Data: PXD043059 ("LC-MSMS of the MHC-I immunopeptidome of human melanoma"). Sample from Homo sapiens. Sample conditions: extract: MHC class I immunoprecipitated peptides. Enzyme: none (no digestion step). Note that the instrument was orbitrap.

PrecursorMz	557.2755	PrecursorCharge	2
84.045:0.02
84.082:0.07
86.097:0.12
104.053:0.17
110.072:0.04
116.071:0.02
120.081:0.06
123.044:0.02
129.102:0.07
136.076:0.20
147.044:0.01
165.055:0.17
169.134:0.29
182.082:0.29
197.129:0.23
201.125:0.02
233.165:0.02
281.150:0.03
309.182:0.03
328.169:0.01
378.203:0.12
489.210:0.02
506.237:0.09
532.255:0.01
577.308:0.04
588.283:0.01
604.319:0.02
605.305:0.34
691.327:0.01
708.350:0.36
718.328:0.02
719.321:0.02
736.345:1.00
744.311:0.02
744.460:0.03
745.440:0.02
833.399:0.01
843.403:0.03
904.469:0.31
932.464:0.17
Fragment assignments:
- 84.045: imm E-H2O
- 104.053: imm M
- 136.076: imm Y
- 169.134: internal-PV-CO
- 182.082: y1
- 197.129: internal-PV
- 281.150: y2
- 328.169: internal-VMP
- 378.203: y3
- 489.210: b4-NH3
- 506.237: b4
- 577.308: a5
- 588.283: b5-NH3
- 605.305: b5
- 708.350: a6
- 718.328: b6-H2O
- 719.321: b6-NH3
- 736.345: b6
- 833.399: b7
- 904.469: a8
- 932.464: b8
Candidate peptides:
- RYGEVMPVY	high, 99%
Modified residues: none
Error: +3.6 ppm
Share of listed intensity explained: 83%
Bonds covered: 5 of 8
Organism: Homo sapiens
Observed mass: 1112.536 Da